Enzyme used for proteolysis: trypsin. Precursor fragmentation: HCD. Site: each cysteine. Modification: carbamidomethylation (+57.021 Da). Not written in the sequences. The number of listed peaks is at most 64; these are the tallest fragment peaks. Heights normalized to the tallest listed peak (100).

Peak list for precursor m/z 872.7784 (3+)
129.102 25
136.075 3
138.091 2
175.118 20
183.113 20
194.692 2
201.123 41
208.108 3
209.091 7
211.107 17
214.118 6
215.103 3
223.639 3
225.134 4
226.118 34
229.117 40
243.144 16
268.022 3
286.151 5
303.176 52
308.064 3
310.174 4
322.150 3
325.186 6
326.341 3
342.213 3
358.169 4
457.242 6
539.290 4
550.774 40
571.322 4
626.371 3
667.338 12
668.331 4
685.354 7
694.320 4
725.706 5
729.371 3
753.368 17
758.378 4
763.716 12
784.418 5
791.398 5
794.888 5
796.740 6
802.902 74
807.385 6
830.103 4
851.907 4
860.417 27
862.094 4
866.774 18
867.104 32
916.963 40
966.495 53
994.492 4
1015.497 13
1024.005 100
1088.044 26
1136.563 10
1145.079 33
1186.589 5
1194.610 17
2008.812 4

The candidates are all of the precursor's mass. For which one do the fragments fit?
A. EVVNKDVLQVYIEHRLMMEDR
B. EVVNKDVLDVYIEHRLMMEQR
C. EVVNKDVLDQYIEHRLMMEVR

B. Matches (b and y ions) = 11 for A, 16 for B and 12 for C.

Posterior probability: 0.99
Peaks accounted for: 136.08 = immonium Y | 175.12 = y_1 | 201.12 = a_2 | 211.11 = b_2-H2O | 214.12 = int. VN | 215.10 = int. DV | 229.12 = b_2 | 243.14 = int. NK | 286.15 = y_2-NH3 | 303.18 = y_2 | 310.17 = b_3-H2O | 342.21 = int. VNK | 358.17 = int. NKD | 457.24 = int. VNKD | 550.77 = y_8++ | 667.34 = b_6-H2O | 685.35 = b_6 | 753.37 = y_11++ | 763.72 = y_18+++ | 784.42 = b_7 | 796.74 = y_19+++ | 802.90 = y_12++ | 807.39 = y_6 | 851.91 = y_13-NH3++ | 860.42 = y_13++ | 866.77 = precursor-H2O+++ | 867.10 = precursor-NH3+++ | 916.96 = y_14++ | 966.50 = y_15++ | 1015.50 = y_16-NH3++ | 1024.01 = y_16++ | 1088.04 = y_17++ | 1136.56 = y_18-NH3++ | 1145.08 = y_18++ | 1194.61 = y_19++